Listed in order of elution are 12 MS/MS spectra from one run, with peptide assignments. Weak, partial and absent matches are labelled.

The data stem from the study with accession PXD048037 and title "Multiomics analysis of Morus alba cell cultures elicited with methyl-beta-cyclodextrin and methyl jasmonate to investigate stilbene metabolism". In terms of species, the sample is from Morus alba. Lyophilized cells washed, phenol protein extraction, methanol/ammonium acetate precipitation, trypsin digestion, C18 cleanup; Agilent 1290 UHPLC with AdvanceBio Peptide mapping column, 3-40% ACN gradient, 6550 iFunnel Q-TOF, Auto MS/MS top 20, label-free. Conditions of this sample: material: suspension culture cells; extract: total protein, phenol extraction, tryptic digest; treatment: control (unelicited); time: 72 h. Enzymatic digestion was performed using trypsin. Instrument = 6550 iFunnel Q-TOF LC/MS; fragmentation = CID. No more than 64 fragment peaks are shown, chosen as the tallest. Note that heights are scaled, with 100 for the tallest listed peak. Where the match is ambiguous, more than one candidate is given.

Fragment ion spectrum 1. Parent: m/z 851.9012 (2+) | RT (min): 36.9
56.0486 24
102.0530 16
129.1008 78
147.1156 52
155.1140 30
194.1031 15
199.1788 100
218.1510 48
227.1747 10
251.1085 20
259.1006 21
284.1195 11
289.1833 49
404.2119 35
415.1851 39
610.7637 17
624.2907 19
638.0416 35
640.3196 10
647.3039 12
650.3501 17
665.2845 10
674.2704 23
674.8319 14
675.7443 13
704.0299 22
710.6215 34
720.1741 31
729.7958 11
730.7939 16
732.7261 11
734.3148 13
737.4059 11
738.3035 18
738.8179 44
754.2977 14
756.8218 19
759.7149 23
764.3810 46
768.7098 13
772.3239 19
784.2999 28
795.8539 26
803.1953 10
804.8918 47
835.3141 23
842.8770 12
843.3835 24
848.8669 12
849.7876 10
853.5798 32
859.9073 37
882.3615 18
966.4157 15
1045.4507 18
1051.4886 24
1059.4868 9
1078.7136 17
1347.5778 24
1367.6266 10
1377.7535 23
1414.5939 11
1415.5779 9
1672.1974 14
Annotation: y1 at 147.1156 | y2 at 218.1510 | y3 at 289.1833 | y4 at 404.2119 | y6 at 624.2907 | y12 at 1347.5778 | y13^2 at 738.8179 | b2 at 227.1747 | b8 at 966.4157 | b12 at 1414.5939 | y1-18 at 129.1008 | y12-18^2 at 665.2845 | y13-18^2 at 729.7958 | b13-18^2 at 734.3148 | a2 at 199.1788 | precursor-17^2 at 843.3835
Candidate peptides:
1. LLEQDN[+0.9840]HDLGYDAAK: weak, 50%
2. LLEQ[+0.9840]DNHDLGYDAAK: weak, 45%
Protein match: Chaperonin CPN60-2 (L484_015157, W9SB24)

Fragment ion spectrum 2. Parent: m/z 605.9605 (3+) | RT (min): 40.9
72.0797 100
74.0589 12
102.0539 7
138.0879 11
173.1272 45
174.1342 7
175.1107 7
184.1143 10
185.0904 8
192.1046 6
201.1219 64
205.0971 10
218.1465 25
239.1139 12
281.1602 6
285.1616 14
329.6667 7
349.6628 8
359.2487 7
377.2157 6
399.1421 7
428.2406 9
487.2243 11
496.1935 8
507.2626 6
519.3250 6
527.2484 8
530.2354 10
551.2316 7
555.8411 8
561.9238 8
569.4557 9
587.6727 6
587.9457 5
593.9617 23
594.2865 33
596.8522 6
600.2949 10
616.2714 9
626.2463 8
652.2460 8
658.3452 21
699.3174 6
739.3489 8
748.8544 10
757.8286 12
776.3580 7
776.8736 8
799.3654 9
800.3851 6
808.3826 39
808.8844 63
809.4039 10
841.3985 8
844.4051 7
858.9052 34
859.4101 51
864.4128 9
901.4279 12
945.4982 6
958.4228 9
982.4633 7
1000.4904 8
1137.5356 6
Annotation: a1 at 74.0589 | a2 at 205.0971 | precursor-17^3 at 600.2949 | immonium E at 102.0539
Candidate peptides:
1. TMEINPENPIMEELR: very weak, 35%

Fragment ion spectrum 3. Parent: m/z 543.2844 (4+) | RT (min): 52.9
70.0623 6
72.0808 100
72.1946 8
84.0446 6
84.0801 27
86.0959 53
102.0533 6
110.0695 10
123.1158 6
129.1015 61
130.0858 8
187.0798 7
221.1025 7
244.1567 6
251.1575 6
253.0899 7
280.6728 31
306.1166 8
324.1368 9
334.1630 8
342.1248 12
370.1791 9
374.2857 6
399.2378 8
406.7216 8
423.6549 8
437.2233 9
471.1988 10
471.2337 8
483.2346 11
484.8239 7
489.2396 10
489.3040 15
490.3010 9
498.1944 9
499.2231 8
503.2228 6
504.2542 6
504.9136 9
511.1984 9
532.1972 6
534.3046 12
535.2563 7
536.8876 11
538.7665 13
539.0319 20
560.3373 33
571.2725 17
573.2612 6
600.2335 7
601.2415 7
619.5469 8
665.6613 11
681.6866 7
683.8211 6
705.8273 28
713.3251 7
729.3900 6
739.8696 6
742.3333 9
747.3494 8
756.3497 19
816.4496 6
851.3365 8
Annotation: y4 at 489.3040 | y5 at 560.3373 | y5^2 at 280.6728 | y13^2 at 729.3900 | b4 at 471.1988 | b5 at 600.2335 | b6 at 713.3251 | b12^2 at 705.8273 | b13^2 at 756.3497 | y1-18 at 129.1015 | y1-17 at 130.0858 | b3-18 at 306.1166 | b13-18^2 at 747.3494 | precursor-17^4 at 539.0319 | immonium P at 70.0623 | immonium V at 72.0808 | immonium E-18 at 84.0446 | immonium K-17 at 84.0801 | immonium L/I at 86.0959 | immonium E at 102.0533 | immonium H at 110.0695
Candidate peptides:
1. [+27.9949]-GTHFEIEVKPEDTVADVKK: very weak, 35%

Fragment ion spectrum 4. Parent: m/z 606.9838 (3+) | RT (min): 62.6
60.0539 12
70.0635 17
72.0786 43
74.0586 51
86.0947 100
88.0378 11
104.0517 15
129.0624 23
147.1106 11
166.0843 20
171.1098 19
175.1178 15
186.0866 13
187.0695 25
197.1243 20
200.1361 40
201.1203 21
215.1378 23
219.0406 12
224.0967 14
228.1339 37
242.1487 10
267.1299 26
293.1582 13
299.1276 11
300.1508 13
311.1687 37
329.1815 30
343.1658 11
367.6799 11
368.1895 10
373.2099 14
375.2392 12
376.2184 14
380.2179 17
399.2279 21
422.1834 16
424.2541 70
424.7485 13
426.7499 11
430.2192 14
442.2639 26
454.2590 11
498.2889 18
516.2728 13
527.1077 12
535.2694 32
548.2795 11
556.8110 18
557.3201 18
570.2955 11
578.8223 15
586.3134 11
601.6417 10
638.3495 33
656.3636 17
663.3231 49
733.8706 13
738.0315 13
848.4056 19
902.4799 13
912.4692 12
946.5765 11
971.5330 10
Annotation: y1 at 175.1178 | y3 at 422.1834 | y4 at 535.2694 | y6 at 663.3231 | y7^2 at 367.6799 | y8 at 848.4056 | b4 at 399.2279 | b5 at 498.2889 | b7 at 656.3636 | b10 at 971.5330 | b7-18 at 638.3495 | GAL internal at 242.1487 | GALS internal at 329.1815 | GTIT internal at 373.2099 | immonium P at 70.0635 | immonium V at 72.0786 | immonium T at 74.0586 | immonium L/I at 86.0947
Candidate peptides:
1. PSTLVGTITTNAGALSC[+57.0215]R: very strong, 99%
Mass error: -0.5 ppm | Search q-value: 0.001 | Protein match: Pectate lyase (L484_018936, W9RSL5)

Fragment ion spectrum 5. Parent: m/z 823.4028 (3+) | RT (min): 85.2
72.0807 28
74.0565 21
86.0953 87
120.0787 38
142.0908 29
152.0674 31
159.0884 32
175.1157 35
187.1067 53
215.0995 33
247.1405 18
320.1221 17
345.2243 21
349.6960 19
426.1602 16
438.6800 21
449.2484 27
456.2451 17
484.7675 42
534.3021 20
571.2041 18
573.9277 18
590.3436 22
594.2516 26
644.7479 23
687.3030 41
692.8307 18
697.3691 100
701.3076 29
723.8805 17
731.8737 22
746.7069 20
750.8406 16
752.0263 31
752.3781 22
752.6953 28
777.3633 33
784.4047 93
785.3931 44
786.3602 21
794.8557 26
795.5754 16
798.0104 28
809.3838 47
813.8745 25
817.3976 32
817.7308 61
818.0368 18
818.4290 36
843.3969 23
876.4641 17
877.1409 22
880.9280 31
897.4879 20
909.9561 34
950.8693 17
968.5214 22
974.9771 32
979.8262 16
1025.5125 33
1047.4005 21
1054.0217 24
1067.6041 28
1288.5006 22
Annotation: y1 at 175.1157 | y3 at 345.2243 | y7 at 697.3691 | y8 at 784.4047 | y9 at 897.4879 | y9^2 at 449.2484 | y10 at 968.5214 | y10^2 at 484.7675 | y11 at 1067.6041 | y11^2 at 534.3021 | y19^2 at 974.9771 | y20^2 at 1025.5125 | y21^2 at 1054.0217 | b2 at 215.0995 | b12 at 1288.5006 | a2 at 187.1067 | precursor-18^3 at 817.3976 | precursor-17^3 at 817.7308 | QDIV internal at 456.2451 | immonium V at 72.0807 | immonium L/I at 86.0953 | immonium F at 120.0787
Candidate peptides:
1. DVFGTMGLSDQDIVALSGGHTLGR with a sodium ion in place of a proton (+21.982 Da); the site is not settled: strong, 90%

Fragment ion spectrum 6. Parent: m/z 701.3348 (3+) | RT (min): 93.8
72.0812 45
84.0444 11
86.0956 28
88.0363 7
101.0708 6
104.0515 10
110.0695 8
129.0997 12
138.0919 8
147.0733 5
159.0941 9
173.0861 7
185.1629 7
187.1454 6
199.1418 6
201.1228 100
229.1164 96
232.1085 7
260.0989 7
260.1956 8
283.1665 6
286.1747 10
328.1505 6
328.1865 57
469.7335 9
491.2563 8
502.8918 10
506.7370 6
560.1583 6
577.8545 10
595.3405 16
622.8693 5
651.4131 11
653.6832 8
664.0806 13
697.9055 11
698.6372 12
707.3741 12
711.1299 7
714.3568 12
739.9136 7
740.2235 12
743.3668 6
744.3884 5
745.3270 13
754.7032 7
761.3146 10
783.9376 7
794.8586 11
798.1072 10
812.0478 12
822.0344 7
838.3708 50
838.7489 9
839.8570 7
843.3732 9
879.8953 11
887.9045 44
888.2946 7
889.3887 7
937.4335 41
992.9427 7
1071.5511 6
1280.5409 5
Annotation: y2 at 260.1956 | y4 at 491.2563 | y8^2 at 506.7370 | y13^2 at 745.3270 | y14^2 at 794.8586 | y15^2 at 838.3708 | y16^2 at 887.9045 | y17^2 at 937.4335 | b2 at 229.1164 | b3 at 328.1865 | b7 at 744.3884 | y1-18 at 129.0997 | b6-18 at 595.3405 | a2 at 201.1228 | VV internal at 199.1418 | VVS internal at 286.1747 | immonium V at 72.0812 | immonium E-18 at 84.0444 | immonium L/I at 86.0956 | immonium Q at 101.0708 | immonium M at 104.0515
Candidate peptides:
1. DLVVSVMSAMGEEQIC[+57.0215]ALK, carrying a sodium ion in place of a proton (+21.982 Da) at an undetermined site: strong, 90%

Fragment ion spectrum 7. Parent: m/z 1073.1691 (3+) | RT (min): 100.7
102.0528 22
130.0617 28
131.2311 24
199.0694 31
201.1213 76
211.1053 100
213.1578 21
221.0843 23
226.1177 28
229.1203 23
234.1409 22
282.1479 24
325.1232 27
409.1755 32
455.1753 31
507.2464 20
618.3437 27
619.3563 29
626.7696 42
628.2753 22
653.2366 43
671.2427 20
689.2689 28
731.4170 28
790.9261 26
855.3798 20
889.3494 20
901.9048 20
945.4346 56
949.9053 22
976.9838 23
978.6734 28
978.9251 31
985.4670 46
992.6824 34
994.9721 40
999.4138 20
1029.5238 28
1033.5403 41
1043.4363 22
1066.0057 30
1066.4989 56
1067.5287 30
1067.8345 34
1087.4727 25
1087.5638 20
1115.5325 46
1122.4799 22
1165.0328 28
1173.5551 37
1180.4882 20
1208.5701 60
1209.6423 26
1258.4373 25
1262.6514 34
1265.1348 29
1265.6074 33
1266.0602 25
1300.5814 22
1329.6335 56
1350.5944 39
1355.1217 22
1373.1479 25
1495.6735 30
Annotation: y2 at 234.1409 | y6 at 618.3437 | y7 at 731.4170 | y10 at 1033.5403 | y17^2 at 901.9048 | y18^2 at 945.4346 | y19^2 at 994.9721 | y21^2 at 1066.0057 | y22^2 at 1115.5325 | y24^2 at 1208.5701 | y25^2 at 1265.1348 | y26^2 at 1329.6335 | y27^2 at 1373.1479 | b2 at 229.1203 | b6 at 689.2689 | b10 at 1087.4727 | y12-18 at 1265.6074 | b2-18 at 211.1053 | b4-18 at 455.1753 | b6-18 at 671.2427 | b8-18 at 855.3798 | a2 at 201.1213 | y21^2 iso1 at 1066.4989
Candidate peptides:
1. EVEDSELADVAAVSAGNNYEVGNMIAEALSK with a sodium ion in place of a proton (+21.982 Da); the site is not settled: weak, 40%

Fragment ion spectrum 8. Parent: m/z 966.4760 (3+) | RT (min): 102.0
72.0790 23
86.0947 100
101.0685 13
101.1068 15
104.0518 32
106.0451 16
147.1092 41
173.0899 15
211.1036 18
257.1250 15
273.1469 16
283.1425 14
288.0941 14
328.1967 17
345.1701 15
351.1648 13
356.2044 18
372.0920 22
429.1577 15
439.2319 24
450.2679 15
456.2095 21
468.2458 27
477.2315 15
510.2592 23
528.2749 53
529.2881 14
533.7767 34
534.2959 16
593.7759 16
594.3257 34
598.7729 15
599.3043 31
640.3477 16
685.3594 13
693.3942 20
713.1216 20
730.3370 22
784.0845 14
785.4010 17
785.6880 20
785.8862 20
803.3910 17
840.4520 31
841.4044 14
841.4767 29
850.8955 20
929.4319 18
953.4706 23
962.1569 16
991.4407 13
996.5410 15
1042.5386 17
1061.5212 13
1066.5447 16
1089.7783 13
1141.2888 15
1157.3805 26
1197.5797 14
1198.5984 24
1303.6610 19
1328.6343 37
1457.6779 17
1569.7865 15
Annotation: y4 at 450.2679 | y6 at 594.3257 | y7 at 693.3942 | y8 at 840.4520 | y10 at 996.5410 | y15^2 at 785.4010 | y16^2 at 850.8955 | b4 at 257.1250 | b7 at 528.2749 | b12 at 953.4706 | b13 at 1066.5447 | b14 at 1197.5797 | b15 at 1328.6343 | b17 at 1569.7865 | b7-18 at 510.2592 | immonium V at 72.0790 | immonium L/I at 86.0947 | immonium K at 101.1068 | immonium M at 104.0518
Candidate peptides:
1. AAGGVATPADAALMMQLGC[+57.0215]DGVFVGSGVFK: strong, 90%
Mass error: +4.8 ppm | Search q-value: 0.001 | Protein match: pyridoxal 5'-phosphate synthase (glutamine hydrolyzing) (L484_022003, W9RXB1)

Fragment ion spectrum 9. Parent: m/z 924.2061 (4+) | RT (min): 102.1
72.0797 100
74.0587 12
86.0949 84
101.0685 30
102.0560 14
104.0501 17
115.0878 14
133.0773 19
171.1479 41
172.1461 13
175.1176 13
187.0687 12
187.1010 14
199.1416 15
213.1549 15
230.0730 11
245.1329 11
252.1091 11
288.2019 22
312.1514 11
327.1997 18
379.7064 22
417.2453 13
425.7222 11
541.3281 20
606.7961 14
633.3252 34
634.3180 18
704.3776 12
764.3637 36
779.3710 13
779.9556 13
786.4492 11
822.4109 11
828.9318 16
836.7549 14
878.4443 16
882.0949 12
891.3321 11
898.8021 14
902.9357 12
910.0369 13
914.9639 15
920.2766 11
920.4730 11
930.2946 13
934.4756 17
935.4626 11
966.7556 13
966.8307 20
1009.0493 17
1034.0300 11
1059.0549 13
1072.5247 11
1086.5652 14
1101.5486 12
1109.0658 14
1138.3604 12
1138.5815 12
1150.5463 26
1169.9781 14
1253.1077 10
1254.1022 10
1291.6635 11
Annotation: y1 at 175.1176 | y2 at 288.2019 | y3 at 417.2453 | y5 at 633.3252 | y6 at 764.3637 | y8 at 934.4756 | y10 at 1150.5463 | b2 at 199.1416 | b3 at 327.1997 | b5 at 541.3281 | b17^2 at 920.4730 | a2 at 171.1479 | DA internal at 187.0687 | LM internal at 245.1329 | immonium V at 72.0797 | immonium T at 74.0587 | immonium L/I at 86.0949 | immonium E at 102.0560 | immonium M at 104.0501
Candidate peptides:
1. VVQLTAFHPFESALDALNQC[+57.0215]NSVSEGLMTDELR isolated at M+2: moderate, 80%

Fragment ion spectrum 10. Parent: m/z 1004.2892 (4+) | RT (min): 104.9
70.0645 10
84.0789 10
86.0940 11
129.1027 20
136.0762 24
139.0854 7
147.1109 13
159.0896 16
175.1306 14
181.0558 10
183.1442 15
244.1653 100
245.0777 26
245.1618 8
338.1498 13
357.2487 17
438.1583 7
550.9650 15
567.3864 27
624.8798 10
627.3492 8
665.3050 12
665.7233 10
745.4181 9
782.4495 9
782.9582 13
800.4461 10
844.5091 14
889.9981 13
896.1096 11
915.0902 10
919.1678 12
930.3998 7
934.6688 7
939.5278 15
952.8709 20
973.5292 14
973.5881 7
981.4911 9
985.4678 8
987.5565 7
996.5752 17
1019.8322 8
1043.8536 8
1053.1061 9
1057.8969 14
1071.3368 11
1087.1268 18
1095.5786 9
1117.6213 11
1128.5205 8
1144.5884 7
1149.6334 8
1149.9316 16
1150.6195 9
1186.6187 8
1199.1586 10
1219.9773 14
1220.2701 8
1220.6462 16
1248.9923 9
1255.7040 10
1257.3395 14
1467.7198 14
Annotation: nothing assigned
Candidate peptides: no reliable match

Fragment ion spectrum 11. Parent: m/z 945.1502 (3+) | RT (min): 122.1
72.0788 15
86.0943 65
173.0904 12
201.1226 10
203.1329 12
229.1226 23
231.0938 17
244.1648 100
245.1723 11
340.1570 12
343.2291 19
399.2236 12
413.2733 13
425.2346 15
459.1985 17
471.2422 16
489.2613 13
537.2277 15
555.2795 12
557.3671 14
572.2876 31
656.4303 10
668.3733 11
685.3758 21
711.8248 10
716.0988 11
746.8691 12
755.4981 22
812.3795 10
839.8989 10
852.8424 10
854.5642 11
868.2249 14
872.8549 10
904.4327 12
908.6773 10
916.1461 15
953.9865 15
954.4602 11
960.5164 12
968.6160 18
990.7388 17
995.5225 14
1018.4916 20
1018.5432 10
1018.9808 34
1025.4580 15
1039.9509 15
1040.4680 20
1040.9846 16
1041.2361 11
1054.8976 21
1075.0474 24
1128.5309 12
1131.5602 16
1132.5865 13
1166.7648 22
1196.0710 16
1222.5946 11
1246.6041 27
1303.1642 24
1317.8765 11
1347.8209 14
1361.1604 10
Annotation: y2 at 244.1648 | y3 at 343.2291 | y5 at 557.3671 | y6 at 656.4303 | y7 at 755.4981 | y8 at 854.5642 | y9 at 968.6160 | y13^2 at 746.8691 | y15^2 at 839.8989 | y18^2 at 1018.4916 | y19^2 at 1075.0474 | y20^2 at 1131.5602 | y21^2 at 1196.0710 | y22^2 at 1246.6041 | y23^2 at 1303.1642 | b2 at 229.1226 | b5 at 572.2876 | b6 at 685.3758 | b4-18 at 425.2346 | a2 at 201.1226 | TE internal at 231.0938 | VVTL internal at 413.2733 | LLED internal at 471.2422 | immonium V at 72.0788 | immonium L/I at 86.0943
Candidate peptides:
1. LDITELLEDLDAEEDENVVVTLVPK and a sodium ion in place of a proton (+21.982 Da), position not fixed by the fragments: strong, 90%
Protein match: Polyphenol oxidase (L484_012131, W9RDC2)

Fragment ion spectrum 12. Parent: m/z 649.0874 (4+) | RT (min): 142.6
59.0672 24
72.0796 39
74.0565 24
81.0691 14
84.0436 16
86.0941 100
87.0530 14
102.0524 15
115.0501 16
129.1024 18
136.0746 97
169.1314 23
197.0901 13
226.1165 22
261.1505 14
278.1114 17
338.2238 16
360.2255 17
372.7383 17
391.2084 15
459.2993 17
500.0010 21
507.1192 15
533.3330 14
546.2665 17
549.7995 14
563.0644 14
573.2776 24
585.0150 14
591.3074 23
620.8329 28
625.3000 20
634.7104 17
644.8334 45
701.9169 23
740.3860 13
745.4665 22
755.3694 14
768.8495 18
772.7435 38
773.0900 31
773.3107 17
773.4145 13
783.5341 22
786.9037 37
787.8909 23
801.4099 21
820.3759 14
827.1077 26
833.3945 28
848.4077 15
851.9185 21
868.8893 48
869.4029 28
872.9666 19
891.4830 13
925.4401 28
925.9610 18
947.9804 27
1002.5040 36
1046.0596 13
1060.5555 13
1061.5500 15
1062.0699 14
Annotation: nothing assigned
Candidate peptides: unknown